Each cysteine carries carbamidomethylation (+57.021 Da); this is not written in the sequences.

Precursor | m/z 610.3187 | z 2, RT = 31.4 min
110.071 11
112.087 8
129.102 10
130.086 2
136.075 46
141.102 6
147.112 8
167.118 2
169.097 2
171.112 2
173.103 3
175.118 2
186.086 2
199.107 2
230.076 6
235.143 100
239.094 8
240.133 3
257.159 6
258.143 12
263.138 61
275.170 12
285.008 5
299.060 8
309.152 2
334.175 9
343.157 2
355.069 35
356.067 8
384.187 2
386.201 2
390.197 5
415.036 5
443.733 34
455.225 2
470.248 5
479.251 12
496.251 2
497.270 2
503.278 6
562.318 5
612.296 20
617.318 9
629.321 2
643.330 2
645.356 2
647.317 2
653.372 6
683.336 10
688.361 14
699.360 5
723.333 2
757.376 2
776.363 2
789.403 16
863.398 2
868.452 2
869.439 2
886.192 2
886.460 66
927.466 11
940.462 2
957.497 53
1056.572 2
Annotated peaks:
147.112 → y1 +K
275.170 → y2 +Q
390.197 → y3 +D
503.278 → y4 +L
617.318 → y5 +N
688.361 → y6 +A
789.403 → y7 +T
886.460 → y8 +P
443.733 → y8^2
957.497 → y9 +A
479.251 → y9^2
1056.572 → y10 +V
263.138 → b2 +YV
334.175 → b3 +A
129.102 → y1-H2O
130.086 → y1-NH3
257.159 → y2-H2O
258.143 → y2-NH3
386.201 → y7-H2O^2
868.452 → y8-H2O
869.439 → y8-NH3
940.462 → y9-NH3
470.248 → y9-H2O^2
235.143 → a2
141.102 → AP-CO internal
169.097 → AP internal
171.112 → VA internal
186.086 → AN internal
199.107 → PT internal
343.157 → NLD internal
384.187 → PTAN internal
497.270 → PTANL internal
612.296 → PTANLD internal
136.075 → imm Y
Putative peptide: YVAPTANLDQK [0.99]
Elemental formula: C54H86N14O18 | Calculated mass: 1218.6245 Da | Explained intensity: 77% | Bond coverage: 10 of 10 | Protein's organism: Homo sapiens | Neutral mass: 1218.623 Da | Order not shown by the fragments: none

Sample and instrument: Organism(s): Homo sapiens. The technique used to fragment the peptides was HCD.